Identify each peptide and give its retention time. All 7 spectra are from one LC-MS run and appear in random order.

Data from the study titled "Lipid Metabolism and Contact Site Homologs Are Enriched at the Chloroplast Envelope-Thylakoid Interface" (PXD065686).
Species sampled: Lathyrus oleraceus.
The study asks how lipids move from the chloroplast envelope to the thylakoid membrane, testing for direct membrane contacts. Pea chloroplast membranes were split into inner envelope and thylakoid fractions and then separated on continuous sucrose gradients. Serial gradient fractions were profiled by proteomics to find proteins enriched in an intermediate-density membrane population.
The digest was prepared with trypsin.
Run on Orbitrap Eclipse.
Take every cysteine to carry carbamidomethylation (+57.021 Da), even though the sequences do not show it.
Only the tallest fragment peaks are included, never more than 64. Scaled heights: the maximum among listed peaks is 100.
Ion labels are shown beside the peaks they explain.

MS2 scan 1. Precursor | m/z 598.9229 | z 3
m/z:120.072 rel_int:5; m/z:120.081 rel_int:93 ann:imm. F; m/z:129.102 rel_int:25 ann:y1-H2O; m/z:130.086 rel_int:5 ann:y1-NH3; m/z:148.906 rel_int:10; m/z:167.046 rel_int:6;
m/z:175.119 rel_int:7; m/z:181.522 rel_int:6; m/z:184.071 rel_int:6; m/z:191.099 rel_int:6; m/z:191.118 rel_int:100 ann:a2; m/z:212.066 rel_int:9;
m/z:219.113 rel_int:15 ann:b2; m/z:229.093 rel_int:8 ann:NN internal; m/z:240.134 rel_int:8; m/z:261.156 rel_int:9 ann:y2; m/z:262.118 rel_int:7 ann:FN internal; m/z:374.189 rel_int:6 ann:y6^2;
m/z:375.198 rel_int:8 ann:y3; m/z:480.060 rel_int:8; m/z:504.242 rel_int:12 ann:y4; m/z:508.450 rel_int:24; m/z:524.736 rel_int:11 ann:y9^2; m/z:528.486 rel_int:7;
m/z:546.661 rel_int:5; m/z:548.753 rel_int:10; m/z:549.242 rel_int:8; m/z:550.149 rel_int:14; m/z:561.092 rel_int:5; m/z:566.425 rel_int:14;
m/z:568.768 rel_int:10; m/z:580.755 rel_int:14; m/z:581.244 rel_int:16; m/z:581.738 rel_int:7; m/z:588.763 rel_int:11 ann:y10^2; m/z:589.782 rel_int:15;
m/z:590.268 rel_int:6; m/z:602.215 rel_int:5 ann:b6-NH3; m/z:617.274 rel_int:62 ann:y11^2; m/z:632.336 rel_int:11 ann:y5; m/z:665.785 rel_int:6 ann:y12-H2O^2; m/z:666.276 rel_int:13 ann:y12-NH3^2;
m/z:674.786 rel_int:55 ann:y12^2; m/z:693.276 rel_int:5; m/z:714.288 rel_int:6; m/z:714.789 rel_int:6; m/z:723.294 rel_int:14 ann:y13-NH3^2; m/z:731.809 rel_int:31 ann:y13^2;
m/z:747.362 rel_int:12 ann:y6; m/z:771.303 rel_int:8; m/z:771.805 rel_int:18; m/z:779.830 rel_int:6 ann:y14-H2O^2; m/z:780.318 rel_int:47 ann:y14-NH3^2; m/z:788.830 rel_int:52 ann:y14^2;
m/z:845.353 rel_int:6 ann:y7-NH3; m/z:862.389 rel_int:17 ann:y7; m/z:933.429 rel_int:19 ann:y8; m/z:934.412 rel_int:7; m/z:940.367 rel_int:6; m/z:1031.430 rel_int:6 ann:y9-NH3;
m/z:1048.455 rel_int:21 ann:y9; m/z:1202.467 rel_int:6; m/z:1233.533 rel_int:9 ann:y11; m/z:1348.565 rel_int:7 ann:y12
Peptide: AFNNN(deam)GQDADDKENNK (prob. 98%)
Retention time: 11.6 min

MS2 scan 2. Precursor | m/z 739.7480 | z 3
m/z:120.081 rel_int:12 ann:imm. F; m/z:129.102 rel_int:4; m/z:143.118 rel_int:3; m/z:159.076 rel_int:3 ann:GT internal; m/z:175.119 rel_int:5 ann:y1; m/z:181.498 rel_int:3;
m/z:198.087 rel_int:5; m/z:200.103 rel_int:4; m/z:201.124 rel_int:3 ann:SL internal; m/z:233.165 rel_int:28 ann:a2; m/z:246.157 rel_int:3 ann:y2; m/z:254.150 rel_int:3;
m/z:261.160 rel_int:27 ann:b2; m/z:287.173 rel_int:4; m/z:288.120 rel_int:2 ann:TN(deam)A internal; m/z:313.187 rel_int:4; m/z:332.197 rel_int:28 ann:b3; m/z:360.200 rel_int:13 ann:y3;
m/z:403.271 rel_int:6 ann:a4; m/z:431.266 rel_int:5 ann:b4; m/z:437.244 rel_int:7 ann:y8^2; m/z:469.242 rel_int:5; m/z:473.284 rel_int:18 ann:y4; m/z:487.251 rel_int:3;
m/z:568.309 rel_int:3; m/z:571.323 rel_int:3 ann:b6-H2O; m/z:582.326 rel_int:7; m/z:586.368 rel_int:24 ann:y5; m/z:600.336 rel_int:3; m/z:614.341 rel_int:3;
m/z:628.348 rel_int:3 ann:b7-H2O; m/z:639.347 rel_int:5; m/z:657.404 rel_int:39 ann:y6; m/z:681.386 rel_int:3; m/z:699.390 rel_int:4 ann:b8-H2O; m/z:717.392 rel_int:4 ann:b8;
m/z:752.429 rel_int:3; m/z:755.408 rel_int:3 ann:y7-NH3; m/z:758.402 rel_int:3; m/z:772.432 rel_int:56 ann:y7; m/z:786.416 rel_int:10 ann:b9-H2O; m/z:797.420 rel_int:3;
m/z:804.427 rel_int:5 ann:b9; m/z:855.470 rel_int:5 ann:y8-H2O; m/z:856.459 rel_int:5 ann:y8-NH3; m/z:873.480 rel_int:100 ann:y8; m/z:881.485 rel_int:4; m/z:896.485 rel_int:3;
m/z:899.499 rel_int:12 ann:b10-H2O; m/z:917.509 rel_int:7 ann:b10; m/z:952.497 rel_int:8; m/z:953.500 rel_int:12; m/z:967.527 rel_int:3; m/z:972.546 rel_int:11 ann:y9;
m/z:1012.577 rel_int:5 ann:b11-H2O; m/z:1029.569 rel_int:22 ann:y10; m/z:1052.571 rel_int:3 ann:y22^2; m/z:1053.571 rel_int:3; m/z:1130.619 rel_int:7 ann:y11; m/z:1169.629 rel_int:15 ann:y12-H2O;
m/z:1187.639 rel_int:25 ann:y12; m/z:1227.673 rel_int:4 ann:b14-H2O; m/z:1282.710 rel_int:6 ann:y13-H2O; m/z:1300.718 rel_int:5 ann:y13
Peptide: LFAVGTGASLIGTGVTN(deam)ALINAR (prob. 99%)
Retention time: 99.3 min

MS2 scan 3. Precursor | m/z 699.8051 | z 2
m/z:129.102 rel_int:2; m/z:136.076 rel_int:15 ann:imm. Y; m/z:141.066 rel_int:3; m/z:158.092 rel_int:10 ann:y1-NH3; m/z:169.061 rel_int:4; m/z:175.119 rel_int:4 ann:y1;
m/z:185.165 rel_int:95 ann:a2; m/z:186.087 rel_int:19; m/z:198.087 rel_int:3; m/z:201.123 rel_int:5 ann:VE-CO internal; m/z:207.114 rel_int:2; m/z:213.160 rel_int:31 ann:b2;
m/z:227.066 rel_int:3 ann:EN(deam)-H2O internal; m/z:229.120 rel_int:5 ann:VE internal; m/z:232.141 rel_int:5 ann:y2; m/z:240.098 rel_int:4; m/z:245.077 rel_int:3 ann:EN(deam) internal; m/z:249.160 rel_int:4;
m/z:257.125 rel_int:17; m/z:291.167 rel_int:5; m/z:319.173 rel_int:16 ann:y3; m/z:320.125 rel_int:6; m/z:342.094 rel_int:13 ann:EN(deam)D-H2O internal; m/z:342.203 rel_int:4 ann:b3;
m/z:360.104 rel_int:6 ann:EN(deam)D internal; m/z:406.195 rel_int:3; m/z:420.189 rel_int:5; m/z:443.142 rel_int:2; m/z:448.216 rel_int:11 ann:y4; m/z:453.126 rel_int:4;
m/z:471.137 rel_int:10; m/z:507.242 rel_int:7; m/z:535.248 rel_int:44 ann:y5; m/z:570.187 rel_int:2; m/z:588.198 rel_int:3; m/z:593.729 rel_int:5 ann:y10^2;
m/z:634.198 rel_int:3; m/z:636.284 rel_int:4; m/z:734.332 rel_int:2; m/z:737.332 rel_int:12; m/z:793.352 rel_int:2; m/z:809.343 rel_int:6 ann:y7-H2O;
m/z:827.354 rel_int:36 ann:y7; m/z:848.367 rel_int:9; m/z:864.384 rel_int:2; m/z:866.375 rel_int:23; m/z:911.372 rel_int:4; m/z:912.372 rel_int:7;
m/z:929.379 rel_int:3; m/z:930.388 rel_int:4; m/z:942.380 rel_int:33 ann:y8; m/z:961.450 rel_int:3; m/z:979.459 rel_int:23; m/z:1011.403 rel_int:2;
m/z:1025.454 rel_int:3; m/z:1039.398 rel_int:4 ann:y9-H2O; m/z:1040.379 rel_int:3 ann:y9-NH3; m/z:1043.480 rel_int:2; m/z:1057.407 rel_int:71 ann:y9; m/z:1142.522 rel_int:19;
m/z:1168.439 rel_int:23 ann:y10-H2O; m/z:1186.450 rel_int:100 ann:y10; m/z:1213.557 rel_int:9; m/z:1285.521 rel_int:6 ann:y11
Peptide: LVEN(deam)DEYSESGR (prob. 99%)
Retention time: 25.1 min

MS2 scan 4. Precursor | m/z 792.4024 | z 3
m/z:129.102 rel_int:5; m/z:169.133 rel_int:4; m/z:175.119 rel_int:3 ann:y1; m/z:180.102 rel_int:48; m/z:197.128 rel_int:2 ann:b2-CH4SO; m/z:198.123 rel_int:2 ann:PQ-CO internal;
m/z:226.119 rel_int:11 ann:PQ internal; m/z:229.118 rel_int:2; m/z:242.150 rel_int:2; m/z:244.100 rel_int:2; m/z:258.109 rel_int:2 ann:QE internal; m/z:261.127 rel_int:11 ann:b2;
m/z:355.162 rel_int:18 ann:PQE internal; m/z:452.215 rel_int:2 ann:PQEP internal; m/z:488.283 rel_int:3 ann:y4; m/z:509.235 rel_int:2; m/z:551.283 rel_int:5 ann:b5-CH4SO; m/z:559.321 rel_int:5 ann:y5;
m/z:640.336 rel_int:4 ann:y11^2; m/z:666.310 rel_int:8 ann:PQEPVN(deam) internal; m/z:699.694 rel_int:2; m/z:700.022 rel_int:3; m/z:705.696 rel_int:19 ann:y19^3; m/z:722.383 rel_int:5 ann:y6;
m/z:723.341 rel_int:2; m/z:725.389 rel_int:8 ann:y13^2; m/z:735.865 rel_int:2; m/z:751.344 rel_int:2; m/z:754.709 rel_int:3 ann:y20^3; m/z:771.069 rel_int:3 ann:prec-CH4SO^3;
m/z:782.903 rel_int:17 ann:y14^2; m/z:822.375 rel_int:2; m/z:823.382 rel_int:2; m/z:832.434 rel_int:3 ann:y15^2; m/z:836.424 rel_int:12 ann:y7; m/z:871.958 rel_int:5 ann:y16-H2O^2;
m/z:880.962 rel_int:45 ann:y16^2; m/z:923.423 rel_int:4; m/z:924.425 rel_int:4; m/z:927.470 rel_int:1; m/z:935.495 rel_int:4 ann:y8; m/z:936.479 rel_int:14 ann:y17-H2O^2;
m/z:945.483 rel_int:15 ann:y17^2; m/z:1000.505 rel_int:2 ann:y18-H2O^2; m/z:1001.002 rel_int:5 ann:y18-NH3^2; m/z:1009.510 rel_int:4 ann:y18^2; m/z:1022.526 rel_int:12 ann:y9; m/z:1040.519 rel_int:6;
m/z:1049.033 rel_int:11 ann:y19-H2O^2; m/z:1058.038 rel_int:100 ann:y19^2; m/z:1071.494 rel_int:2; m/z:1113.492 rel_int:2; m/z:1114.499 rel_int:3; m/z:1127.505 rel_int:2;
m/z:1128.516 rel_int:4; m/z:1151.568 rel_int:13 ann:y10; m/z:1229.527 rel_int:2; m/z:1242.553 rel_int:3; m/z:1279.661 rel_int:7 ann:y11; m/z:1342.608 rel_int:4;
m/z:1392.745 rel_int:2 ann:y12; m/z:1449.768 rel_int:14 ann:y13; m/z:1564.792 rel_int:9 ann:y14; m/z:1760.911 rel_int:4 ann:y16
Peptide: IM(ox)PQEPVN(deam)GLKESVNYAALER (prob. 99%)
Retention time: 69.1 min

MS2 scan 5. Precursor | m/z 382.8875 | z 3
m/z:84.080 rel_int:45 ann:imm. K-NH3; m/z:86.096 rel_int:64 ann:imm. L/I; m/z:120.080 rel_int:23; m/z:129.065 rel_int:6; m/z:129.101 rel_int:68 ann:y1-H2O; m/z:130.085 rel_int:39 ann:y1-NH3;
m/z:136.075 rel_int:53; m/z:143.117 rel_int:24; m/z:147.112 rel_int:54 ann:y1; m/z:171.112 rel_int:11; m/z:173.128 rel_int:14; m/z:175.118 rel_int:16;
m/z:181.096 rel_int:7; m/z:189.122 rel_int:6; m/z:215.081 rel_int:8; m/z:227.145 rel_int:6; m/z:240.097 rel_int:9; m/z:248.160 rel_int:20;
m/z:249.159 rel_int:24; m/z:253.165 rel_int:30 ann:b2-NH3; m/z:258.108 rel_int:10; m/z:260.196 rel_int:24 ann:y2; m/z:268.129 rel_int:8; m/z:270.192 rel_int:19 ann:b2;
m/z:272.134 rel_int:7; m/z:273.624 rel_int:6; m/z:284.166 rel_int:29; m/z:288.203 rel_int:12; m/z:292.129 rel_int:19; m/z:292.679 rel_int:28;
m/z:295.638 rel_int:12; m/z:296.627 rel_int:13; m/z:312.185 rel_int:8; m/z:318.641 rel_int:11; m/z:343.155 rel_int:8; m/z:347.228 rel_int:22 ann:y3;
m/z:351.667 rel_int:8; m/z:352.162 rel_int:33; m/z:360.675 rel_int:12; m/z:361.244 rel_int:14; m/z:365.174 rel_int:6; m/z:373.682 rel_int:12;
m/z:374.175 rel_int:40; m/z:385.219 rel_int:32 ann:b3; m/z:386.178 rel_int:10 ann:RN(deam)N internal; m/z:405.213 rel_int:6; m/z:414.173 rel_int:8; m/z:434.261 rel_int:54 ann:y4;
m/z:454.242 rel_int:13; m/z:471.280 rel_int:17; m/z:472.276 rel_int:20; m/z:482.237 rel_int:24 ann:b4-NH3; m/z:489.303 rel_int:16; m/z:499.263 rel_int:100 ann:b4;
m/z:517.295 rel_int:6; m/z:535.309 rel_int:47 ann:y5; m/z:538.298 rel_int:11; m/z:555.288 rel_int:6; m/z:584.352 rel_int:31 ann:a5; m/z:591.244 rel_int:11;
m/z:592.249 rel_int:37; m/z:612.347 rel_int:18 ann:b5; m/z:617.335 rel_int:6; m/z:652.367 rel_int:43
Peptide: IRN(deam)NLTSSLK (prob. 85%); IRNN(deam)LTSSLK (prob. 15%)
Too few site-determining ions to place the modification firmly.
Retention time: 24.7 min

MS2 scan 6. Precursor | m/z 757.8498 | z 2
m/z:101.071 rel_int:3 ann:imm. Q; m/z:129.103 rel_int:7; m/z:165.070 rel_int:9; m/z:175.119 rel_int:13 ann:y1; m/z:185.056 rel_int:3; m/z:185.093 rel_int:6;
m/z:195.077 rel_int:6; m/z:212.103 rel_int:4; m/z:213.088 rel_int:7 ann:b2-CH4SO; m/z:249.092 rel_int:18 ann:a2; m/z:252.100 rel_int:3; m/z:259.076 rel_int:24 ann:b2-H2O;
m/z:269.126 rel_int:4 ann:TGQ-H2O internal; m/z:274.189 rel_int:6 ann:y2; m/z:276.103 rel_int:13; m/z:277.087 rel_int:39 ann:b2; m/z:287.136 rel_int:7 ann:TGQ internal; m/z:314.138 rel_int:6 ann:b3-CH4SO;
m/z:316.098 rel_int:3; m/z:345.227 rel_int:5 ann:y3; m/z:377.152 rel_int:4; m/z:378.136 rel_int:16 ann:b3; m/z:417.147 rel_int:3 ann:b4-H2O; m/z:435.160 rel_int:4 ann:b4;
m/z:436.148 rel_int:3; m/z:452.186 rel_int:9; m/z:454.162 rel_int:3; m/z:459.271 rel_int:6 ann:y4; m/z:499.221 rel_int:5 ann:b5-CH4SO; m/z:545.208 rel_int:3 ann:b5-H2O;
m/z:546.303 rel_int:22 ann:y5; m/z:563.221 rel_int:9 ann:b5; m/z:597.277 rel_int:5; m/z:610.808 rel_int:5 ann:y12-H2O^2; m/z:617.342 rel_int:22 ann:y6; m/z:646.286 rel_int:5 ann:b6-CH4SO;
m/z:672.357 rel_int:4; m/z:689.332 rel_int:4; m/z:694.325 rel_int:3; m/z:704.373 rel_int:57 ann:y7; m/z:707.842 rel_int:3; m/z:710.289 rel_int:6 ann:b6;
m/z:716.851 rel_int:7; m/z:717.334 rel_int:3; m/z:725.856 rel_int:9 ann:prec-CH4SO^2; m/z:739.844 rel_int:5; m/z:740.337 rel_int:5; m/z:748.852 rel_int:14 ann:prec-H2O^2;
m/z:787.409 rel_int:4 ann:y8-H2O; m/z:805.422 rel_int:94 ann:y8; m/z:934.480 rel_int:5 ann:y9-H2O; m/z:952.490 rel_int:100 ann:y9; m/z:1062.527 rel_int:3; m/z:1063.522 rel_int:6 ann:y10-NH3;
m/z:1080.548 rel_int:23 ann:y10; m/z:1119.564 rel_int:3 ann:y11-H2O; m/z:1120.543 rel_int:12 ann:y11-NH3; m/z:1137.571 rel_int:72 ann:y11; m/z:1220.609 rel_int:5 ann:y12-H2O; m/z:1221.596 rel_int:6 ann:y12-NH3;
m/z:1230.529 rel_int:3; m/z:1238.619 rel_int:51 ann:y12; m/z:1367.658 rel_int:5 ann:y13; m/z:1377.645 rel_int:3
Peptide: M(ox)Q(deam)TGQFTSASNAVR (prob. 99%)
Retention time: 31.0 min

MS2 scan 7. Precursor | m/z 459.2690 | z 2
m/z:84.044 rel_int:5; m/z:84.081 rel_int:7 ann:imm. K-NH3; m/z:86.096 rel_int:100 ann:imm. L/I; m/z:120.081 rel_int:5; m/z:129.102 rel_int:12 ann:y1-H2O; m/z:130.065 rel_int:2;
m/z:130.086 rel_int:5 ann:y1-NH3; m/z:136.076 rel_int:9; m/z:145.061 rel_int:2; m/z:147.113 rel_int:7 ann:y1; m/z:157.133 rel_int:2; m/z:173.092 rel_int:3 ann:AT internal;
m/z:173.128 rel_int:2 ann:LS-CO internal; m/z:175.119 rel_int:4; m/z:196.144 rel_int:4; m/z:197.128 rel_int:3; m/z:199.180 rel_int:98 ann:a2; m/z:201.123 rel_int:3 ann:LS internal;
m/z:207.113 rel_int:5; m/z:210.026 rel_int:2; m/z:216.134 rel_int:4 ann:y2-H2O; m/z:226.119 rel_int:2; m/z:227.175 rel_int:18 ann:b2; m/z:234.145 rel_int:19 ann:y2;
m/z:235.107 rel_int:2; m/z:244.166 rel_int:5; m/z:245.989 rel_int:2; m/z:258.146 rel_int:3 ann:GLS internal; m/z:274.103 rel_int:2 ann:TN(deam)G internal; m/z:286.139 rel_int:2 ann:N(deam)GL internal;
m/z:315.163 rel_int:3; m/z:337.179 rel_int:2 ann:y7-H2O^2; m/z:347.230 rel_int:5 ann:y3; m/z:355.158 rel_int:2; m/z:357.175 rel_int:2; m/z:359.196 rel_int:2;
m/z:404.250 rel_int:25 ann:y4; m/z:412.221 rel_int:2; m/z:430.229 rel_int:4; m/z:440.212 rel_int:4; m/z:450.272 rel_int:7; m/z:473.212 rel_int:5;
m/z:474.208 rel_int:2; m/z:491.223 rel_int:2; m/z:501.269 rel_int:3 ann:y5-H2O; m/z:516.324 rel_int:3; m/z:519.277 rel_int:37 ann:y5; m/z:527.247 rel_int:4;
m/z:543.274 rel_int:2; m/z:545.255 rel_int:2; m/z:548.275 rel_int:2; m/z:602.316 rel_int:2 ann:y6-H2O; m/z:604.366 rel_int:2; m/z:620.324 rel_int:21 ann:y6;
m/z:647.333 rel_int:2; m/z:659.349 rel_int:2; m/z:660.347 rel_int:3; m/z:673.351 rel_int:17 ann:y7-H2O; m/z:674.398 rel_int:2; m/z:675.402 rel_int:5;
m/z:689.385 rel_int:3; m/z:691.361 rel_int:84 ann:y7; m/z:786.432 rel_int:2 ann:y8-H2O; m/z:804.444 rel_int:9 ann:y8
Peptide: LIATN(deam)GLSK (prob. 99%)
Retention time: 30.8 min